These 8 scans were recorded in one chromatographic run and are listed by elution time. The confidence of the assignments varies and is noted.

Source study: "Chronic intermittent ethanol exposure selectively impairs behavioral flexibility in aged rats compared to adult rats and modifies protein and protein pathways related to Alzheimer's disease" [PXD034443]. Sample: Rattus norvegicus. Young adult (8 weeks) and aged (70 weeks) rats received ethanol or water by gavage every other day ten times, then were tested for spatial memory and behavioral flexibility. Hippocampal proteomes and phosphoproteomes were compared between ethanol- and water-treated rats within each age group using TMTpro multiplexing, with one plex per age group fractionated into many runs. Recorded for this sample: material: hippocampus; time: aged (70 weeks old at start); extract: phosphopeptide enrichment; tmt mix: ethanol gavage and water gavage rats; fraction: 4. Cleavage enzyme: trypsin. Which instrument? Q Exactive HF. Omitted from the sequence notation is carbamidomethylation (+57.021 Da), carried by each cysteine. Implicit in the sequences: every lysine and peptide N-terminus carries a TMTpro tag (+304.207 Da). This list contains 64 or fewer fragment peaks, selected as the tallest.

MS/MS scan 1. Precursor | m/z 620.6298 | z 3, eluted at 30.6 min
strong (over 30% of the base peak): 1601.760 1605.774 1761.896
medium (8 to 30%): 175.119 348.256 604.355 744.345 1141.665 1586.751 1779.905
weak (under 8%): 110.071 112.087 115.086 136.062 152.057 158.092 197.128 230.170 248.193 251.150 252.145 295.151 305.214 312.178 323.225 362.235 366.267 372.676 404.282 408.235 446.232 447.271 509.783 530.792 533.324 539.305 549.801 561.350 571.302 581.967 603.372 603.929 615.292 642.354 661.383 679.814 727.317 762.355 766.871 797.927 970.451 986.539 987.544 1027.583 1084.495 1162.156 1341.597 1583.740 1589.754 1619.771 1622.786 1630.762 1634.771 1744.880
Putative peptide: VEQNSRPVS(ph)CSGR
Reliability: 0.85
Other contenders: none close
Bond coverage: 5 of 12
Ion assignments: 744.345: y7-H3PO4, 175.119: y1, 509.783: b6^2, 615.292: y11-H3PO4^2, 112.087: R-NH3 immonium, 533.324: b2, 158.092: y1-NH3, 661.383: b3, 404.282: b1, 679.814: y12-H3PO4^2, 762.355: b10-H2O^2, 372.676: y7-H3PO4^2, 642.354: b9-H3PO4^2, 549.801: b7-NH3^2, 305.214: whole tag

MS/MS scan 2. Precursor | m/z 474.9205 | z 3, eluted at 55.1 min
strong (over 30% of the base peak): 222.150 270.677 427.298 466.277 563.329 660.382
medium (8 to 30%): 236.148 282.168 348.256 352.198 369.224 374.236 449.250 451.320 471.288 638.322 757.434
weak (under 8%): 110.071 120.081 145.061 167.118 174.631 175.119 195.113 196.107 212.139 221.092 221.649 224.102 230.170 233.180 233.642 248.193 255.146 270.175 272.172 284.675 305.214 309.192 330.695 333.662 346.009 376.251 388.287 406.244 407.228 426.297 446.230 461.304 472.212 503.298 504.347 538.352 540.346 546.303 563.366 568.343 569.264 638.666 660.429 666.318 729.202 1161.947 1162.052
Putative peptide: S(ph)PPPPPPPPR
Reliability: 0.99
Other contenders: none close
Bond coverage: 9 of 9
Ion assignments: 563.329: y5, 660.382: y6, 466.277: y4, 638.322: a3, 471.288: b2-H3PO4, 757.434: y7, 282.168: y5^2, 369.224: y3, 449.250: y4-NH3, 352.198: y3-NH3, 330.695: y6^2, 305.214: whole tag, 175.119: y1, 666.318: b3, 546.303: y5-NH3, 472.212: b1, 195.113: int PP, 569.264: b2, 167.118: int PP-CO, 255.146: y2-NH3, 568.343: b3-H3PO4, 272.172: y2, 233.642: y4^2

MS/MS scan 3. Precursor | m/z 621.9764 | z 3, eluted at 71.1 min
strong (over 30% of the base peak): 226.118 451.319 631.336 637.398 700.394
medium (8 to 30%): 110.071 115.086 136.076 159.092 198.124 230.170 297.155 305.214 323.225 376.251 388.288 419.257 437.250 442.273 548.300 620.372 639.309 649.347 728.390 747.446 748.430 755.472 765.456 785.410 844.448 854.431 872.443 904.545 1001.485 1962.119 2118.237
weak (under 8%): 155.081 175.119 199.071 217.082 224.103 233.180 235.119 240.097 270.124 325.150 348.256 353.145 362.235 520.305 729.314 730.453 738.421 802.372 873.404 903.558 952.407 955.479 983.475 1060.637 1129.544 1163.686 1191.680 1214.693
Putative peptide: GGET(ph)PGSEQWK
Reliability: 0.98
Other contenders: none close
Bond coverage: 7 of 10
Ion assignments: 451.319: y1, 631.336: b4-H3PO4, 637.398: y2, 548.300: b3, 159.092: W immonium, 748.430: y3-NH3, 785.410: b6-H3PO4, 305.214: whole tag, 765.456: y3, 747.446: y3-H2O, 872.443: b7-H3PO4, 419.257: b2, 1001.485: b8-H3PO4, 728.390: b5-H3PO4, 620.372: y2-NH3, 520.305: a3, 1129.544: b9-H3PO4, 155.081: int PG, 952.407: b7-H2O, 362.235: b1, 199.071: int SE-H2O, 729.314: b4, 217.082: int SE

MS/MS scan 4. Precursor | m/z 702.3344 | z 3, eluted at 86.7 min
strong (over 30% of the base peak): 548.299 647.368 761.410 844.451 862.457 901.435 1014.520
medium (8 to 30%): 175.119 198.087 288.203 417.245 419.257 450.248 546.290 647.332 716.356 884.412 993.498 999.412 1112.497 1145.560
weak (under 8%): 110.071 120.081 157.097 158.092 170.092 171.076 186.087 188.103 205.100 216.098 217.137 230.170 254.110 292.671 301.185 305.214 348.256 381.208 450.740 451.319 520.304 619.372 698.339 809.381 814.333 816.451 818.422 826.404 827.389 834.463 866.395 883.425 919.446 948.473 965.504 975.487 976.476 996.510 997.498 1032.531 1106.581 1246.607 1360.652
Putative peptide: NEVNTMLGQS(ph)TEELR
Reliability: 0.95
Other contenders: none close
Bond coverage: 13 of 14
Ion assignments: 901.435: y8-H3PO4, 862.457: b5, 548.299: b2, 647.368: b3, 1014.520: y9-H3PO4, 761.410: b4, 844.451: b5-H2O, 716.356: y6-H3PO4, 993.498: b6, 175.119: y1, 288.203: y2, 999.412: y8, 1145.560: y10-H3PO4, 198.087: int NT-H2O, 419.257: b1, 546.290: y4, 417.245: y3, 1112.497: y9, 647.332: y5, 216.098: int NT, 520.304: a2, 814.333: y6, 834.463: a5, 619.372: a3, 1246.607: y11-H3PO4, 975.487: b6-H2O, 305.214: whole tag, 976.476: b6-NH3, 965.504: a6, 188.103: int NT-CO, 1360.652: y12-H3PO4, 1106.581: b7, 158.092: y1-NH3, 186.087: int GQ

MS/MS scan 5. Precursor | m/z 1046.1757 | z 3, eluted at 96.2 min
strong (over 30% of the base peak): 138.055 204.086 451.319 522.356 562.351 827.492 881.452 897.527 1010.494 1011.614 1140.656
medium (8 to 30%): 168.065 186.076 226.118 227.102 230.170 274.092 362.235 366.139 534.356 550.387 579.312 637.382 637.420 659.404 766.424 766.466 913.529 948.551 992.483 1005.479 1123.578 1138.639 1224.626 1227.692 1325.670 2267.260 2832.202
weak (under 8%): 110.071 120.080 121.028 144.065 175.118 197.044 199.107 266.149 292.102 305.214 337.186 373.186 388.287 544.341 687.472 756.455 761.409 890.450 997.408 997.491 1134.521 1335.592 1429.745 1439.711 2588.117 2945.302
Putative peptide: GSLPPAALESSDS(ph)TNTTIEDEDAK
Reliability: 0.65
Other contenders: GSLPPAALESSDST(ph)NTTIEDEDAK (prob. 0.25); GSLPPAALESS(ph)DSTNTTIEDEDAK (prob. 0.05)
Too few site-determining ions to place the modification firmly.
Ion assignments, taking the likeliest candidate: 562.351: b3, 451.319: y1, 1010.494: y6, 827.492: b6, 881.452: y5, 1140.656: b9, 522.356: y2, 1011.614: b8, 659.404: b4, 1123.578: y7, 534.356: a3, 637.382: y3, 1224.626: y8, 766.424: y4, 1227.692: b10, 579.312: int PPAALE, 992.483: y6-H2O, 362.235: b1, 1325.670: y9, 756.455: b5, 544.341: b3-H2O, 305.214: whole tag, 337.186: int PPAA, 1439.711: y10, 1429.745: b12, 266.149: int PPA

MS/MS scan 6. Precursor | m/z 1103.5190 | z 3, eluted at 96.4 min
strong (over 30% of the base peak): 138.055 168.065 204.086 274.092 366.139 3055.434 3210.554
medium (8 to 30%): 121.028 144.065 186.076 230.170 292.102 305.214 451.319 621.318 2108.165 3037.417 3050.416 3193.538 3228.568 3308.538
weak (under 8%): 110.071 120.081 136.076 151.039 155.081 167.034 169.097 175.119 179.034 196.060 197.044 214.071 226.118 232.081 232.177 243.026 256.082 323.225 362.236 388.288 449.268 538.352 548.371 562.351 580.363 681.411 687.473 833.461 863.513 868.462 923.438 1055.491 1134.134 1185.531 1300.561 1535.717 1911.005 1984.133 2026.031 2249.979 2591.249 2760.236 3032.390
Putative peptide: GSGDTSNFDDYEEEEIRVS(ph)ITEK
Reliability: 0.85
Other contenders: none close
Bond coverage: 9 of 22
Ion assignments: 451.319: y1, 305.214: whole tag, 621.318: b4, 3308.538: precursor, 2026.031: y14-H3PO4, 1300.561: b10, 1911.005: y13-H3PO4, 2760.236: b22-H3PO4, 136.076: Y immonium, 1185.531: b9, 120.081: F immonium, 580.363: y2, 681.411: y3, 863.513: y5-H3PO4, 923.438: b7, 362.236: b1, 449.268: b2, 562.351: y2-H2O

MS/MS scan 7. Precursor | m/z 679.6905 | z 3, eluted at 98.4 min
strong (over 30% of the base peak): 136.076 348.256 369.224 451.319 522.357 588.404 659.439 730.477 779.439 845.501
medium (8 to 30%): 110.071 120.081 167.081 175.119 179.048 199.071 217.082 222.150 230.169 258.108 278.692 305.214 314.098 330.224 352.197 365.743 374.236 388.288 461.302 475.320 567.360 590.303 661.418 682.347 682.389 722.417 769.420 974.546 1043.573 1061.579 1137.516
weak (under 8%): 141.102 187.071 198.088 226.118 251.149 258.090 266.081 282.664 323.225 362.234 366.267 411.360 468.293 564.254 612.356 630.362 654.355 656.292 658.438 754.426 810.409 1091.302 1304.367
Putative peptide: GILAADESVGS(ph)MAK
Reliability: 0.99
Other contenders: none close
Bond coverage: 10 of 13
Ion assignments: 451.319: y1, 659.439: b4, 779.439: y5-H3PO4, 730.477: b5, 522.357: y2, 588.404: b3, 845.501: b6, 1043.573: b8-H2O, 305.214: whole tag, 475.320: b2, 199.071: int ES-H2O, 1061.579: b8, 974.546: b7, 258.108: int AAD, 722.417: y4-H3PO4, 217.082: int ES, 362.234: b1, 187.071: int AD

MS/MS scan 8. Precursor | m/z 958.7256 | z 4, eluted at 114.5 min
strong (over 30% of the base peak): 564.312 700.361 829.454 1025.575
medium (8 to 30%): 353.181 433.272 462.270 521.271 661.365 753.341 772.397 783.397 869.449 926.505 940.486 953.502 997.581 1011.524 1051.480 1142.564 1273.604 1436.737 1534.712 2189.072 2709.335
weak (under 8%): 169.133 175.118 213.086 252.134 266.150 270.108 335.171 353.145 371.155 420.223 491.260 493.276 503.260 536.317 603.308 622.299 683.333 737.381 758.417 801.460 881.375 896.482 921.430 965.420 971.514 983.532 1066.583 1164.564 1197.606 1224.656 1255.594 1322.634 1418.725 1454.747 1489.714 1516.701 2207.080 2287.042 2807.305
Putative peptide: GAMPPAPVPPGTPAPPGPAAMMPDGTLGLT(ph)PPTTER
Reliability: 0.90
Other contenders: none close
Bond coverage: 16 of 35
Ion assignments: 700.361: y6, 564.312: b3, 829.454: b6, 1025.575: b8, 1436.737: y14-H3PO4, 433.272: b2, 462.270: int PPAPV, 661.365: b4, 1534.712: y14, 953.502: y9-H3PO4, 2189.072: y22-H3PO4, 521.271: int PPGTPA, 783.397: y7-H3PO4, 1051.480: y9, 926.505: b7, 997.581: a8, 353.181: int PPGT, 2709.335: y28-H3PO4, 266.150: int PPA, 2287.042: y22, 1224.656: y12-H3PO4, 491.260: int PPGPAA, 536.317: a3, 758.417: b5, 801.460: a6, 420.223: int PAPPG, 1066.583: y10-H3PO4, 175.118: y1, 252.134: int PPG, 603.308: y5, 1516.701: y14-H2O, 371.155: int PDGT, 270.108: int PDG, 896.482: y8-H3PO4, 1164.564: y10, 1322.634: y12, 683.333: y6-NH3, 213.086: int PD, 881.375: y7, 2807.305: y28